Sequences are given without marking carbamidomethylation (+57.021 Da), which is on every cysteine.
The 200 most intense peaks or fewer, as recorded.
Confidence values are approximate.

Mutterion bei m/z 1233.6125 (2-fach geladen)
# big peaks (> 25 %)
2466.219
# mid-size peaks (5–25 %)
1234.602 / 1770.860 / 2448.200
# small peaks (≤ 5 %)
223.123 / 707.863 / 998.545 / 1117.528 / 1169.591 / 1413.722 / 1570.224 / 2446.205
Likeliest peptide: ERFEIARIPGEDEIDVSNYIT
How sure: 60%
Identified fragments: b12 1413.72, b15 1770.86, b19²⁺ 1117.53, b8-NH3 998.55, precursor 2466.22

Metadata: Species of origin: Nitrososphaera viennensis EN76. Sample details: strain: EN76; material: cells; treatment: copper limitation (TETA chelator); time: 13 days; extract: TRIzol protein extract. Protease used: trypsin. Data acquired on Q Exactive Plus. Charge deconvolution was applied to those fragments whose charge was readable.